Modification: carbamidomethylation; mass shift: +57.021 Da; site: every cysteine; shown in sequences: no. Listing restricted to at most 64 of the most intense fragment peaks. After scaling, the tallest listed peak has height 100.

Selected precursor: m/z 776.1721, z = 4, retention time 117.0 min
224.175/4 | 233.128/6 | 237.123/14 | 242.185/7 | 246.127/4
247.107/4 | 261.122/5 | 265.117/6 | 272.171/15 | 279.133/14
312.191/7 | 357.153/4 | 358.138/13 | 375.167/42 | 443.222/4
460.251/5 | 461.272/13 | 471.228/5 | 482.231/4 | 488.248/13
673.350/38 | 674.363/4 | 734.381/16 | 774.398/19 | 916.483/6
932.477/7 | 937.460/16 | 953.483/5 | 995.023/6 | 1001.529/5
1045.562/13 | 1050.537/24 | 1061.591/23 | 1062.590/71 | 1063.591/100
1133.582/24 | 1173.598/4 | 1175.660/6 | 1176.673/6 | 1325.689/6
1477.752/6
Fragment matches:
- 673.350: y6
- 1133.582: y10
- 774.398: y7
- 937.460: y8
- 461.272: y4
- 312.191: internal PIT
- 242.185: b2
- 1325.689: y23^2+
- 1477.752: y13
- 224.175: b2-H2O
What it could be:
- KIPITYNNGILFIHTDKPVYTPDQSVK (very likely, 90%)
Mods: none
Bond coverage: 8 of 26
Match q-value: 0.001
Observed mass: 3100.659 Da
Residues the ladder does not order: K1-I2, P3-I4, T5-H14, T15-K17, P18-V19, P22-D23, Q24-K27

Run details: The sample was digested using trypsin. MS/MS acquired on Q Exactive Plus.